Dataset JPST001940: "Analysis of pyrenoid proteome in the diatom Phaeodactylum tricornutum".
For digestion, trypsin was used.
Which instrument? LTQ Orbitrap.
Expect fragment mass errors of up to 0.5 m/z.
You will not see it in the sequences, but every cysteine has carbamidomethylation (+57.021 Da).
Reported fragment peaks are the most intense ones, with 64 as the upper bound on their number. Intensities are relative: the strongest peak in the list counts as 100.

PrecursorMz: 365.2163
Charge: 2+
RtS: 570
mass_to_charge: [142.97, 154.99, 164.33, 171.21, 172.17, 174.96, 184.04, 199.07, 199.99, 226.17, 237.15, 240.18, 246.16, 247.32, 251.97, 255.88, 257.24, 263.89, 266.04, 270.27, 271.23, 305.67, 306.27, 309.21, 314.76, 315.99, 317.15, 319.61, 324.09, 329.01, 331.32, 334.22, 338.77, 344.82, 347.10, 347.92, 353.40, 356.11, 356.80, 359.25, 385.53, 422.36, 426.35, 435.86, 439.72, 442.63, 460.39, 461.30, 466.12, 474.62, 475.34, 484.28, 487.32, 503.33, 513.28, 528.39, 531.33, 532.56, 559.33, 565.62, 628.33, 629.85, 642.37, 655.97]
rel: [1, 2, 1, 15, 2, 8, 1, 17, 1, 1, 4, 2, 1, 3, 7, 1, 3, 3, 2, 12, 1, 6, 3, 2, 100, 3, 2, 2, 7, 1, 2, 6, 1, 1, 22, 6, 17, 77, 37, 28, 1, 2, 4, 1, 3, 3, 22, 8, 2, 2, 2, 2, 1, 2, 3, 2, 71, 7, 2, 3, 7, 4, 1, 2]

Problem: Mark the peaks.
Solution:
y3+ +IAR 359.25
y4+ +T 460.39
y5+ +A 531.33
y6+ +P 628.33
y6++ 314.76
b2+ +TP 199.07
b3+ +A 270.27
y5-H2O+ 513.28
b5-H2O+ 466.12
a2+ 171.21
p-H2O++ 356.11
y4+ M+1 461.30

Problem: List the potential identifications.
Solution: TPATIAR
Conf.: 98%
Other possibilities: none